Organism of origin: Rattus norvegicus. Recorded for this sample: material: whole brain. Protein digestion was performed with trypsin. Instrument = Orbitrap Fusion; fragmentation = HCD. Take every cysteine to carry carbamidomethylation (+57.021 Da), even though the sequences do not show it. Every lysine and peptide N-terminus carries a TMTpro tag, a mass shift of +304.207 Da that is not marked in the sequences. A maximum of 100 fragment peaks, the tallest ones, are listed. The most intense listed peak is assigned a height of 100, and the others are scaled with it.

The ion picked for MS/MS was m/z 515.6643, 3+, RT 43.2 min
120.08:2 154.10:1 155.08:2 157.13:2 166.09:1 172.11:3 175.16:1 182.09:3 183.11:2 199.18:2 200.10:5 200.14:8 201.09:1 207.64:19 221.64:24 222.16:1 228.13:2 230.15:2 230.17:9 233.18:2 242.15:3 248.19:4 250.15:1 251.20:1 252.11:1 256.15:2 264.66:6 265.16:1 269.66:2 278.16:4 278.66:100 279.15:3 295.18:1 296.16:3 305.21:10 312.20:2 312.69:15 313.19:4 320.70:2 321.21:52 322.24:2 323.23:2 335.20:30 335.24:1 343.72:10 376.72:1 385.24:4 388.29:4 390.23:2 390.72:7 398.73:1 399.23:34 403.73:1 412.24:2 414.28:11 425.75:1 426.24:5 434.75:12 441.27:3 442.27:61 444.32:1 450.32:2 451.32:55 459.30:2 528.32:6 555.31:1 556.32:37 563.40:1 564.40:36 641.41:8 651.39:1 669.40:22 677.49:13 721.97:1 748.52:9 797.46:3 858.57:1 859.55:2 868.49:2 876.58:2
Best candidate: HNIQALLK (secure, 99%)
Calculated mass: 1543.9695 Da
Error: +1.0 ppm
Share of listed intensity explained: 73%
Backbone bonds with an ion: 7 of 7
Protein: cAMP-dependent protein kinase type I-alpha regulatory subunit (Prkar1a, P09456)
Organism: Rattus norvegicus
Precursor neutral mass: 1543.971 Da
Fragment matches: 451.32 = y1; 564.40 = y2; 677.49 = y3; 748.52 = y4; 876.58 = y5; 442.27 = b1; 221.64 = b1++; 556.32 = b2; 278.66 = b2++; 669.40 = b3; 335.20 = b3++; 797.46 = b4; 399.23 = b4++; 868.49 = b5; 434.75 = b5++; 859.55 = y5-NH3; 269.66 = b2-H2O++; 651.39 = b3-H2O; 390.23 = b4-H2O++; 390.72 = b4-NH3++; 425.75 = b5-H2O++; 426.24 = b5-NH3++; 414.28 = a1; 528.32 = a2; 641.41 = a3; 172.11 = internal-QA-CO; 200.10 = internal-QA; 200.14 = internal-NI-CO; 228.13 = internal-NI; 242.15 = internal-IQ; 313.19 = internal-IQA; 305.21 = tag ion